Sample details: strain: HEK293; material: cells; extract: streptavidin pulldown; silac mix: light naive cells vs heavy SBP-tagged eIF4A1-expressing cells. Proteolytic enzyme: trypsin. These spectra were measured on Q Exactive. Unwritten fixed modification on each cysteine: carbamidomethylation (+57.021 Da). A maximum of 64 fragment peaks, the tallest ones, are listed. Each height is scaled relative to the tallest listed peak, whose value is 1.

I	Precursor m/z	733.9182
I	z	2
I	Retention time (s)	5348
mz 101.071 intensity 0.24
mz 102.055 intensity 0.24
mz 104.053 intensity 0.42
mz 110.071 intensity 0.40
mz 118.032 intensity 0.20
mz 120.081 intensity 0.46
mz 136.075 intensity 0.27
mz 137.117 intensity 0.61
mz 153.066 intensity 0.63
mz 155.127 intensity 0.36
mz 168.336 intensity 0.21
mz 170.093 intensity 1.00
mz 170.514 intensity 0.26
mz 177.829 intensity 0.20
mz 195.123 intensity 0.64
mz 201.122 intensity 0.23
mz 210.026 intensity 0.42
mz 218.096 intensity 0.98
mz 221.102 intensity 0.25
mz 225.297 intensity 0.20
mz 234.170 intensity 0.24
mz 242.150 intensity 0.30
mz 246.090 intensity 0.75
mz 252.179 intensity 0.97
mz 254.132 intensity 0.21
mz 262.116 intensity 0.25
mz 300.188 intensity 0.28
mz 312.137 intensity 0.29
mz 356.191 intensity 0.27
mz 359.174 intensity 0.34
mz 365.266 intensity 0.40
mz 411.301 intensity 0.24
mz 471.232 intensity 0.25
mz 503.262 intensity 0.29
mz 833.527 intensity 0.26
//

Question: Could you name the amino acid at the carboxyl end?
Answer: Lysine (K)

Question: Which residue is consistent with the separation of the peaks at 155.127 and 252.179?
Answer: The distance between the peaks is 97.052, which fits the residue mass of proline (P), 97.053.

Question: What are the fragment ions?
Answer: 155.127 (y1 +K(+8)); 252.179 (y2 +P); 365.266 (y3 +L); 833.527 (y7); 246.090 (b2 +NM); 359.174 (b3 +L); 137.117 (y1-H2O); 234.170 (y2-H2O); 218.096 (a2); 356.191 (internal-NLQ); 503.262 (internal-LQFN); 101.071 (imm Q); 104.053 (imm M); 120.081 (imm F)

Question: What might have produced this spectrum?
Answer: NMLQFNLQILPK(+8) (99%)